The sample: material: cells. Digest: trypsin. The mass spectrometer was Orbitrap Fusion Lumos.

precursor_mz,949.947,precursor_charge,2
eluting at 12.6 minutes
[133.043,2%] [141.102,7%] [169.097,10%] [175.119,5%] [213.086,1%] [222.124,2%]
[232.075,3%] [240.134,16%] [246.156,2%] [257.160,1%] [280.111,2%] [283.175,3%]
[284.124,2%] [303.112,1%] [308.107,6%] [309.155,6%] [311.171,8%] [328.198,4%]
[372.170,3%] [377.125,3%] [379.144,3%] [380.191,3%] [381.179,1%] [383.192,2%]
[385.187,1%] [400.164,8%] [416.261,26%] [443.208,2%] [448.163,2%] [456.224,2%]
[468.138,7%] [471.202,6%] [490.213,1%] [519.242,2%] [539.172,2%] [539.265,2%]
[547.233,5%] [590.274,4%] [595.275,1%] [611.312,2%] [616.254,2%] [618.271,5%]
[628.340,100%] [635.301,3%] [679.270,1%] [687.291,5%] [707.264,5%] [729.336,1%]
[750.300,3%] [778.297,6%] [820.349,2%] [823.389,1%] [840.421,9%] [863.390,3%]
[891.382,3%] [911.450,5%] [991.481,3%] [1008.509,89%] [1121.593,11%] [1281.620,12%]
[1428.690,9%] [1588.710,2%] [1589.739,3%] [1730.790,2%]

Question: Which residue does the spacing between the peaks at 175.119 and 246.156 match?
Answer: The spacing comes out at 71.037. That corresponds to alanine (A), residue mass 71.037.

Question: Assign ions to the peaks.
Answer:
y1 175.12
y2 246.16
y4 416.26
y6 628.34
y8 840.42
y9 911.45
y10 1008.51
y11 1121.59
y12 1281.62
y13 1428.69
y14 1588.71
y16 1730.79
b2 169.10
b3 240.13
b4 311.17
b5 471.20
b6 618.27
b7 778.30
b8 891.38
y3-NH3 328.20
y6-NH3 611.31
y8-NH3 823.39
y10-NH3 991.48
b3-H2O 222.12
a2 141.10
a4 283.18
a5 443.21
a6 590.27
a7 750.30
a8 863.39
internal-PD 213.09
internal-AC[+57.0215] 232.08
internal-C[+57.0215]F-CO 280.11
internal-APD 284.12
internal-AAC[+57.0215] 303.11
internal-C[+57.0215]F 308.11
internal-AC[+57.0215]F 379.14
internal-PAPD 381.18
internal-PDAV 383.19
internal-PAAC[+57.0215] 400.16
internal-C[+57.0215]FC[+57.0215] 468.14
internal-AC[+57.0215]FC[+57.0215] 539.17
internal-PAAC[+57.0215]F 547.23
internal-PDPDAV 595.28
internal-PAAC[+57.0215]FC[+57.0215] 707.26
Imm-C(cam) 133.04

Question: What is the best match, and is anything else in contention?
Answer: APAAC[+57.0215]FC[+57.0215]IPAPDPDAVAR (prob. 99%)

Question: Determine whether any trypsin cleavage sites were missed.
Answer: Missed cleavages: none.